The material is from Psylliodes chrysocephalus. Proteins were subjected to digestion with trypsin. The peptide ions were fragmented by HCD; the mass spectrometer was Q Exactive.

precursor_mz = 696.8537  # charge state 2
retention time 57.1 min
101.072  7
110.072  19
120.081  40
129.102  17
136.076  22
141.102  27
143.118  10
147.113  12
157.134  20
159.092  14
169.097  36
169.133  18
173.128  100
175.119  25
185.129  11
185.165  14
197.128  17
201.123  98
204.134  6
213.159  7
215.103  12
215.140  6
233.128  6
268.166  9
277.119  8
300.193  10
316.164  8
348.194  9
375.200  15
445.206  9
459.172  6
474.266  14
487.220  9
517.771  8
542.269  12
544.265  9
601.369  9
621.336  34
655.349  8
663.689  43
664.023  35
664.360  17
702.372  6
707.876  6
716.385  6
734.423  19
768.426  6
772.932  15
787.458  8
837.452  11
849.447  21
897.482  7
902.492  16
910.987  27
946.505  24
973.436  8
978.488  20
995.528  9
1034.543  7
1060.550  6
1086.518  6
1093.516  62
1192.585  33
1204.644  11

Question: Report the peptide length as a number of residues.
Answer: The peptide has 12 residues.

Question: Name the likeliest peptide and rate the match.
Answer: SLVDEDIFVAER, secure, 99%

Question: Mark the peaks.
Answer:
120.081  F immonium
173.128  a2
175.119  y1
185.165  internal LV-28
201.123  b2
213.159  internal LV
215.103  internal VD
300.193  b3
375.200  y3
459.172  internal VDED
474.266  y4
544.265  b5
621.336  y5
734.423  y6
849.447  y7
978.488  y8
1093.516  y9
1192.585  y10
Looks chimeric with: VPAFELQVGLHELLGHGSGK (3+), giving y1 147.113, b2 197.128, y2 204.134, b3 268.166, y6 542.269, y7 655.349, y9 897.482, y10 1034.543, y12 1204.644